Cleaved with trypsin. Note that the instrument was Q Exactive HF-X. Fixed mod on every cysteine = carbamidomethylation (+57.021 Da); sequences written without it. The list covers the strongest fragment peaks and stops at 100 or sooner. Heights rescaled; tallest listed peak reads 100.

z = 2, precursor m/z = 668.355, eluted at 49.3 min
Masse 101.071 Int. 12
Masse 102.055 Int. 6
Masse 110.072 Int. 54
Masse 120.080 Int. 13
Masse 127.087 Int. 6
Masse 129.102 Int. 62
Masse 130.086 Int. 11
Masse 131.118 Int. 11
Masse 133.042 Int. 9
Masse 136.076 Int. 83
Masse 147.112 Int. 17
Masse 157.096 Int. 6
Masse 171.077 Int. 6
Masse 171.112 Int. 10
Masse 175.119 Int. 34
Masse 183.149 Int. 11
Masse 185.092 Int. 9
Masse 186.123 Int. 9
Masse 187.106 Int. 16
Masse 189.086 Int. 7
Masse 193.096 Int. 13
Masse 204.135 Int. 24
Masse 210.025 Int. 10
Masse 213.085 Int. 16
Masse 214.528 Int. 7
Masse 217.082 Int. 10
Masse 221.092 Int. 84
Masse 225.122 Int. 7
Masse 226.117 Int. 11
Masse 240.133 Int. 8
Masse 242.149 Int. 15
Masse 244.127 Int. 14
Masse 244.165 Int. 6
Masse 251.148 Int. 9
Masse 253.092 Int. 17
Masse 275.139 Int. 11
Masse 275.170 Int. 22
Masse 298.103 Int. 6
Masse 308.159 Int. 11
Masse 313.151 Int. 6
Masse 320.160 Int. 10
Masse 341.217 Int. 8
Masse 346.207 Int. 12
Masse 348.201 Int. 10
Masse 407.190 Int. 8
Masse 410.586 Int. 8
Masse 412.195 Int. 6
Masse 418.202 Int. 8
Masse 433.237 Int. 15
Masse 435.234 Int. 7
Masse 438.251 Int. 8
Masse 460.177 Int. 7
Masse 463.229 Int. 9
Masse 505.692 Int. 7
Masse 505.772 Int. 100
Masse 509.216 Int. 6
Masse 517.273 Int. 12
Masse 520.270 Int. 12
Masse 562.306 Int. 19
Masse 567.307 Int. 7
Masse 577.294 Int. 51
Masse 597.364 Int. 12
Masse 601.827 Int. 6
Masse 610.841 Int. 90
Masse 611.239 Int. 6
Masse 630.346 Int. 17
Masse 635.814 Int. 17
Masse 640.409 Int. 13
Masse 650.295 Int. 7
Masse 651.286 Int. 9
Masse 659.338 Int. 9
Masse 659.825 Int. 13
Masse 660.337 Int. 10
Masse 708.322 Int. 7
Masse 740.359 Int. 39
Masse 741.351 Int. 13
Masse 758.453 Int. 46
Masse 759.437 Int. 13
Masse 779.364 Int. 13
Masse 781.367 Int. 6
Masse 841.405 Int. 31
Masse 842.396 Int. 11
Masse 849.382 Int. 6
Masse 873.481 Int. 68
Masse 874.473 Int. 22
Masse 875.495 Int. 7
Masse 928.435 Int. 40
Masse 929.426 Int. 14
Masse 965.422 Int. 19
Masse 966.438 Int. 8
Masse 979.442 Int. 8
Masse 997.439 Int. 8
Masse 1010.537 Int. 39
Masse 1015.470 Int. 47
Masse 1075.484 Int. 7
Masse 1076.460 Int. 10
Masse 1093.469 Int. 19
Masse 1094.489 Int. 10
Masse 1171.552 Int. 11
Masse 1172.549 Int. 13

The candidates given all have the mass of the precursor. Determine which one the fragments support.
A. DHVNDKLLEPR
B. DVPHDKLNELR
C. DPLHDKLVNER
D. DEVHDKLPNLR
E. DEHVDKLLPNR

DPLHDKLVNER (C).

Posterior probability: 99%
Peaks accounted for: 102.055 (Imm-E), 110.072 (Imm-H), 175.119 (y1), 185.092 (a2), 213.085 (b2), 308.159 (b3-H2O), 348.201 (int(PLH)), 418.202 (y3), 435.234 (a4), 463.229 (b4), 505.772 (y8 2+), 517.273 (y4), 562.306 (y9 2+), 601.827 (y10-H2O 2+), 610.841 (y10 2+), 630.346 (y5), 659.338 (parent-H2O 2+), 758.453 (y6), 873.481 (y7), 1010.537 (y8)
Likely co-fragmented peptide: YGVSSTYGSSAAGK (2+), giving 147.112 (y1), 204.135 (y2), 221.092 (b2), 275.170 (y3), 320.160 (b3), 346.207 (y4), 407.190 (b4), 520.270 (y6), 577.294 (y7), 740.359 (y8), 841.405 (y9), 928.435 (y10), 1015.470 (y11), 1171.552 (y13)